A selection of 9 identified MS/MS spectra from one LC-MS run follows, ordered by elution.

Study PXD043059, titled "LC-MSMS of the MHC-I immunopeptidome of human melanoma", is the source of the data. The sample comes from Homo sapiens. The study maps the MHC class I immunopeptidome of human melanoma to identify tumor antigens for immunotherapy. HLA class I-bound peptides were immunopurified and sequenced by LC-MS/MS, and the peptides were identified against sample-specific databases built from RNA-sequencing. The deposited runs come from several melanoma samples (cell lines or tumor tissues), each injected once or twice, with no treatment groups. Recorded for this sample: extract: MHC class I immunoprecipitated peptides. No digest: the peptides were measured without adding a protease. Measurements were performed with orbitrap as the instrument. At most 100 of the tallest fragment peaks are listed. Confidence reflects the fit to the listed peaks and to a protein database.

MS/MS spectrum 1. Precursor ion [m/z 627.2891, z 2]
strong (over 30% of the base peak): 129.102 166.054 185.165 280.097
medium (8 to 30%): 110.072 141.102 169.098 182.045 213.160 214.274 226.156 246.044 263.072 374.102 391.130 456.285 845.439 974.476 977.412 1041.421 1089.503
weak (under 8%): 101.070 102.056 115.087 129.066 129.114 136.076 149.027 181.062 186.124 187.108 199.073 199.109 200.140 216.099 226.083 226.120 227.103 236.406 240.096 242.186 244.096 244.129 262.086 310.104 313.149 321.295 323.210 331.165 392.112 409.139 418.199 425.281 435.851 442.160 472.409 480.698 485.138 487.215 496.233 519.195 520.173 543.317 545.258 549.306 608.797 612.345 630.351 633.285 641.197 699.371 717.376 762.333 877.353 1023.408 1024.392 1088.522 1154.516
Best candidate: VLKDSSSQENM(ox) - very high, 99%
Peaks accounted for:
immonium Q	101.070
immonium E	102.056
y1	166.054
a2	185.165
b2	213.160
y2-CH4SO	216.099
internal-EN-H2O	226.083
internal-LK	242.186
internal-EN	244.096
internal-KD	244.129
y2-H2O	262.086
y2-NH3	263.072
y2	280.097
internal-KDS-H2O	313.149
internal-KDS	331.165
y3-H2O	391.130
y3-NH3	392.112
y3	409.139
b4	456.285
y4-H2O	519.195
y4-NH3	520.173
b5	543.317
b6-H2O	612.345
b6	630.351
b7-H2O	699.371
b7	717.376
b8	845.439
b9	974.476
y9-H2O	1023.408
y9-NH3	1024.392
y9	1041.421
b10	1088.522
y10	1154.516

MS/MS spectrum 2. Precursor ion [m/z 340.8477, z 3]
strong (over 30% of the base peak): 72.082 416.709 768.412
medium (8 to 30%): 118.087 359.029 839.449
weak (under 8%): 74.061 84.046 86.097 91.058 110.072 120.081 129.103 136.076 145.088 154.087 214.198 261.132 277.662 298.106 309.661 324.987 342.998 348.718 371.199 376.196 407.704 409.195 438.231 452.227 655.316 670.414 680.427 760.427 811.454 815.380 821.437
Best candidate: RM(ox)SARVDAV - high, 90%
Peaks accounted for:
immonium V	72.082
y1	118.087
b5^2	309.661
b7-H2O^2	407.704
b7^2	416.709
b8^2	452.227
b7-CH4SO	768.412
b7-NH3	815.380
b8-CH4SO	839.449

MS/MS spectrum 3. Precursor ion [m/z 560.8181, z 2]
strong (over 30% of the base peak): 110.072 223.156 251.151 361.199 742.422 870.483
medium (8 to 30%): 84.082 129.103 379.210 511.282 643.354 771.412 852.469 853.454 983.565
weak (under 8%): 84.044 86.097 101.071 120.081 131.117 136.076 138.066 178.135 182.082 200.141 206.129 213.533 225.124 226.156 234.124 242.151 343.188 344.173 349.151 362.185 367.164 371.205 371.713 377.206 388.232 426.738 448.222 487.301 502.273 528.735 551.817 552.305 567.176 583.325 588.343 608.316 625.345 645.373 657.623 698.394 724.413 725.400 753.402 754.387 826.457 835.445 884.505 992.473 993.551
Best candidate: HIQPGTVNRV - very high, 99%
Peaks accounted for:
immonium Q-NH3	84.044
immonium L/I	86.097
immonium Q	101.071
immonium H	110.072
a2	223.156
internal-IQ	242.151
b2	251.151
b3-H2O	361.199
b3-NH3	362.185
y3-NH3	371.205
y7^2	371.713
b3	379.210
y3	388.232
y8-H2O^2	426.738
y4	487.301
b9^2	502.273
prec-NH3^2	552.305
y5	588.343
internal-PGTVNR	625.345
y6	645.373
y7-H2O	724.413
y7-NH3	725.400
y7	742.422
y8-H2O	852.469
y8-NH3	853.454
y8	870.483
y9	983.565

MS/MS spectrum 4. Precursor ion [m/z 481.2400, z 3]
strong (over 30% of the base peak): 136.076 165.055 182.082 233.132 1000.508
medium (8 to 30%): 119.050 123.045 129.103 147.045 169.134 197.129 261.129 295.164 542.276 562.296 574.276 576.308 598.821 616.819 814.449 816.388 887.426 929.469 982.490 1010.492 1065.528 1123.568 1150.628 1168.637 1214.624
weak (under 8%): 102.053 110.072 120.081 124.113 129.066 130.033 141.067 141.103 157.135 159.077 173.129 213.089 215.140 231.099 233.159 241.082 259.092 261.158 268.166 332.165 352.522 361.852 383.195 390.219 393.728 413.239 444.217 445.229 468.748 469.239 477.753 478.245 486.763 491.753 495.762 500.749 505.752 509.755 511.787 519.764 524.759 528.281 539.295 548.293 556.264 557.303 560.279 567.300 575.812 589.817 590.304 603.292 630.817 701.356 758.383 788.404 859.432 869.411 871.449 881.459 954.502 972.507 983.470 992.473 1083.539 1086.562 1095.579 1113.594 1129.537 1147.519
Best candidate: M(ox)LADRKGTEELY - very high, 99%
Peaks accounted for:
immonium Y	136.076
y1	182.082
b2-CH4SO	197.129
a2	233.132
b2	261.129
b3-CH4SO	268.166
y2	295.164
b3	332.165
b4-CH4SO	383.195
b8^2	445.229
b9-H2O^2	500.749
b9^2	509.755
b5-CH4SO	539.295
b10^2	574.276
b5	603.292
b11^2	630.817
b7	788.404
b8-H2O	871.449
b9-CH4SO	954.502
b9-H2O	1000.508
b10-CH4SO	1083.539
b10-H2O	1129.537
b10	1147.519

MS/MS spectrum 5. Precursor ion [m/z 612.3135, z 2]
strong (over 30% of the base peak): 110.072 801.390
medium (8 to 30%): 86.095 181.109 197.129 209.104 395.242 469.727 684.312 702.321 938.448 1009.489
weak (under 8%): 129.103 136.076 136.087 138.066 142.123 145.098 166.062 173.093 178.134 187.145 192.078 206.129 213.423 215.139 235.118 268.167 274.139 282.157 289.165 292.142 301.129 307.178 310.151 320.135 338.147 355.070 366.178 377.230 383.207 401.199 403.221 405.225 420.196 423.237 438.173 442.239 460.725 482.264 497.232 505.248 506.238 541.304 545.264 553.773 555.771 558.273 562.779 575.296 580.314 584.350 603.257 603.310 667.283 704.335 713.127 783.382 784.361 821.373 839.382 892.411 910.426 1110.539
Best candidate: ITAHPERWDV - very high, 99%
Peaks accounted for:
immonium L/I	86.095
immonium H	110.072
internal-TA-CO	145.098
internal-TA	173.093
internal-AH-CO	181.109
a2	187.145
b2-H2O	197.129
internal-AH	209.104
b2	215.139
internal-HP	235.118
b3-H2O	268.167
internal-TAH-H2O	292.142
internal-TAH	310.151
internal-PER	383.207
a4	395.242
y6^2	401.199
b7^2	403.221
b4-H2O	405.225
b4	423.237
y7-H2O^2	460.725
y7^2	469.727
y8^2	505.248
b9-NH3^2	545.264
b9^2	553.773
y9^2	555.771
y4-NH3	558.273
y4	575.296
prec-H2O^2	603.310
internal-PERWD	684.312
y5	704.335
y6-H2O	783.382
y6-NH3	784.361
y6	801.390
y7	938.448
y8	1009.489
y9	1110.539

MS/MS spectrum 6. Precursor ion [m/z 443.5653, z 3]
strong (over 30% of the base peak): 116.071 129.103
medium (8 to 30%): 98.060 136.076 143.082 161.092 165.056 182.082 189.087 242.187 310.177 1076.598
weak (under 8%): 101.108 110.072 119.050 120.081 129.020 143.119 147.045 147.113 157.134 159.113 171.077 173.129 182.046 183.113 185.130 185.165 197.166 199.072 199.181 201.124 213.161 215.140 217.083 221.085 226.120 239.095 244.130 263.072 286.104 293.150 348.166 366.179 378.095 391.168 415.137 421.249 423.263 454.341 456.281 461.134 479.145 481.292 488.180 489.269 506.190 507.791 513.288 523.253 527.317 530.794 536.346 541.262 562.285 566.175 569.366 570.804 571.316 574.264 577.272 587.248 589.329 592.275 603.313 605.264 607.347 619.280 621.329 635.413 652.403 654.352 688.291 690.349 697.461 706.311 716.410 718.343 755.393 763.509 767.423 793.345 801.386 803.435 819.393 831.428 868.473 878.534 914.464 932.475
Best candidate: STDM(ox)DKVLLKY - very high, 99%
Peaks accounted for:
immonium K	101.108
immonium Y	136.076
a2	161.092
b2-H2O	171.077
y1	182.082
b2	189.087
b3-H2O	286.104
y2-NH3	293.150
y2	310.177
internal-DM(ox)D	378.095
internal-M(ox)DK	391.168
y3	423.263
internal-KVLL	454.341
internal-DKVL	456.281
internal-TDM(ox)D	479.145
y8-CH4SO^2	481.292
internal-DM(ox)DK	506.190
y8^2	513.288
y4	536.346
y9-NH3^2	562.285
b5	566.175
y9^2	570.804
y10-CH4SO^2	589.329
y10^2	621.329
y5	635.413
y6	763.509
b7	793.345
y7	878.534
y9-CH4SO	1076.598

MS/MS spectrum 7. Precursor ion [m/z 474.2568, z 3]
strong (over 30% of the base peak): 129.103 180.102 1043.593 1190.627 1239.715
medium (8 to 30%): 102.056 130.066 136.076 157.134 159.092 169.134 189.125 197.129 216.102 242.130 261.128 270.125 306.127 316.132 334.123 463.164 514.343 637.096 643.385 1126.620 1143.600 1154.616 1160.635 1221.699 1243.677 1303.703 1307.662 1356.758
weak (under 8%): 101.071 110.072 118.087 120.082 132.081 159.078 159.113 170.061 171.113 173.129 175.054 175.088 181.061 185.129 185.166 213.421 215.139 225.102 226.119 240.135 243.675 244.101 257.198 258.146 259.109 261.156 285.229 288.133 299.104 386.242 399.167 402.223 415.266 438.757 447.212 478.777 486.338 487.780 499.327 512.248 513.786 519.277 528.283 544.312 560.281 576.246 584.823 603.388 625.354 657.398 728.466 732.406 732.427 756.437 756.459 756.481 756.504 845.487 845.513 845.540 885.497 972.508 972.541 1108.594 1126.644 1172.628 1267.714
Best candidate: LM(ox)WELEKKSAVA - high, 90%
Peaks accounted for:
immonium E	102.056
immonium W	159.092
y2-H2O	171.113
y2	189.125
b2-CH4SO	197.129
b2	261.128
b3	447.212
y9-H2O^2	478.777
y9^2	487.780
b4-CH4SO	512.248
b4	576.246
y6	603.388
y7	732.427
y8	845.513
b9-H2O	1143.600
y10	1160.635
y11-CH4SO	1243.677
b11-CH4SO	1267.714
y11	1307.662

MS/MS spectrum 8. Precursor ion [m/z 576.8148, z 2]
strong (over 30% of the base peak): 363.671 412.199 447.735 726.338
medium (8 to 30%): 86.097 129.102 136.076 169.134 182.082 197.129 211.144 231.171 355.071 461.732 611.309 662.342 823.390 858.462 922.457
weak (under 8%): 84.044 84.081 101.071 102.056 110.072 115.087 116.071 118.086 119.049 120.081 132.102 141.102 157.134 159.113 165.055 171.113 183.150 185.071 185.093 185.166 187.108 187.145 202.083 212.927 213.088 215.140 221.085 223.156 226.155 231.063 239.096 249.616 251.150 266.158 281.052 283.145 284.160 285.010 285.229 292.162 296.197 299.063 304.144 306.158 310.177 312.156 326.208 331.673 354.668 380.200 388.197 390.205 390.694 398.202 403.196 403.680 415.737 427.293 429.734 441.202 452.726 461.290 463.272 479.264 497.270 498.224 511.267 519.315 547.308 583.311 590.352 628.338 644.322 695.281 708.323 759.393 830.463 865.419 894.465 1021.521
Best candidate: RM(ox)HGIDPVVL - very high, 99%
Peaks accounted for:
immonium L/I	86.097
immonium H	110.072
y1	132.102
internal-PV-CO	169.134
internal-GI	171.113
internal-DP-CO	185.093
internal-PV	197.129
internal-DP	213.088
y2	231.171
internal-PVV	296.197
b2	304.144
b5^2	306.158
internal-DPV	312.156
b6-H2O^2	354.668
b6^2	363.671
b7-H2O^2	403.196
b7-NH3^2	403.680
b7^2	412.199
y4	427.293
b3	441.202
b8-H2O^2	452.726
b8^2	461.732
b4	498.224
b9^2	511.267
b5-CH4SO	547.308
a5	583.311
b5	611.309
b6-CH4SO	662.342
b6-H2O	708.323
b6	726.338
b7-CH4SO	759.393
b7	823.390
b8-CH4SO	858.462
a8	894.465
b8	922.457
b9	1021.521

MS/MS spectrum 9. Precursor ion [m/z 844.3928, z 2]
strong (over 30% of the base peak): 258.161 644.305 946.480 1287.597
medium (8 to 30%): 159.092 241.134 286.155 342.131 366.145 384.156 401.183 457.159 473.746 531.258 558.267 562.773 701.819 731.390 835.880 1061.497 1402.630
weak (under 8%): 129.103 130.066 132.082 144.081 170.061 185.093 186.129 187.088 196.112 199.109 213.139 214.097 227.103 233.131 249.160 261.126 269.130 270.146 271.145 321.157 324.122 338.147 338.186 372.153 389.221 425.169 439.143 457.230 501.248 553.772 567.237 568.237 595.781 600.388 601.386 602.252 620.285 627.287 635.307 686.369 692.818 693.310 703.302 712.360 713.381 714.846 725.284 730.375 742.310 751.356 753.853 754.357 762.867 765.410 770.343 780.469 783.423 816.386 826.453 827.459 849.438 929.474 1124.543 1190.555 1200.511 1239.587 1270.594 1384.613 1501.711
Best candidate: WVDPEDPYKGYRY - very high, 99%
Peaks accounted for:
immonium W	159.092
internal-PE-CO	199.109
internal-PE	227.103
internal-PY-CO	233.131
a2	258.161
internal-PY	261.126
b2	286.155
y2-NH3	321.157
internal-DPE-H2O	324.122
y2	338.186
internal-DPE	342.131
internal-PYK	389.221
b3	401.183
internal-DPED	457.159
y7^2	473.746
y3	501.248
y8^2	531.258
y4	558.267
y9^2	595.781
internal-PEDPY	602.252
b5	627.287
y10-H2O^2	635.307
y10^2	644.305
y5	686.369
y11-H2O^2	692.818
y11-NH3^2	693.310
y11^2	701.819
b6	742.310
y12^2	751.356
b12^2	753.853
internal-PYKGYR	765.410
prec-NH3^2	835.880
y6	849.438
y7	946.480
y8	1061.497
y9	1190.555
y10-NH3	1270.594
y10	1287.597
y11-H2O	1384.613
y11	1402.630
y12	1501.711